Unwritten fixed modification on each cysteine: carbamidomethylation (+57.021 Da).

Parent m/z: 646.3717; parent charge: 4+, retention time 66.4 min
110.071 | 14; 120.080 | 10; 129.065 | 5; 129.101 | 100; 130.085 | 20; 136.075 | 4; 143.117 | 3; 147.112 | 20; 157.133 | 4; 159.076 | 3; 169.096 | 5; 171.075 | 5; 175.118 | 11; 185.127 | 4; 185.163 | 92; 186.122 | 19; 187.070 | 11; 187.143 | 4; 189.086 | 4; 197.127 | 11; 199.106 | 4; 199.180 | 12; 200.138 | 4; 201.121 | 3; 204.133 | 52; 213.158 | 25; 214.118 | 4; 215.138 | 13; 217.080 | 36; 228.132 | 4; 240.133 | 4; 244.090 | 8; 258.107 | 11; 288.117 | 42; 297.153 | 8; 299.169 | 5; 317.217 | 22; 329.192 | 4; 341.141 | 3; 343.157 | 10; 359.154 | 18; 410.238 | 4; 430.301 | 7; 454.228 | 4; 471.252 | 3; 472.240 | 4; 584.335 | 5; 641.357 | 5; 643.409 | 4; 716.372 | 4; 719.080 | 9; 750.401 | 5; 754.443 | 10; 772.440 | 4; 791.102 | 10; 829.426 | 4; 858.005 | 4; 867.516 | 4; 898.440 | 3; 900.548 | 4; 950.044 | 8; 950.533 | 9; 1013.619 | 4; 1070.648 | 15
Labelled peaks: y1 +K at 147.112; y2 +G at 204.133; y3 +I at 317.217; y4 +I at 430.301; y6 +NV at 643.409; y8 +KE at 900.548; y9 +L at 1013.619; y10 +G at 1070.648; y18++ at 950.044; b2 +VL at 213.158; y1-H2O at 129.101; y1-NH3 at 130.085; y2-H2O at 186.122; y7-H2O at 754.443; a2 at 185.163; int(DAA) at 258.107; int(TDA) at 288.117; int(AIN) at 299.169; int(ENV) at 343.157; int(TDAA) at 359.154; int(KENV) at 471.252
Best match: VLTDAAINAKSDSLIGLKENVIIGK
Chance of being right: 90%
Modified residues: none
Formula: C114H200N30O37
Calculated mass: 2581.4691 Da
Precursor mass error: -4.4 ppm
Share of listed intensity explained: 63%
Backbone bonds with an ion: 10 of 24
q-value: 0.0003
Protein: DNA-directed RNA polymerase subunit beta' (rpoC, Q8CJT1)
Order taken from the database: V1-L2, T3-I7, N8-I15, K18-E19, N20-V21

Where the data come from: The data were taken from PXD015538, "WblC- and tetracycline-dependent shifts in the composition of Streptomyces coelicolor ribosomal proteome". The sample under study is from Streptomyces coelicolor A3(2). Conditions of this sample: strain: A3(2); material: 70S ribosome fraction; genotype: wild type; treatment: untreated. Digest: trypsin. Instrument = Q Exactive; fragmentation = HCD.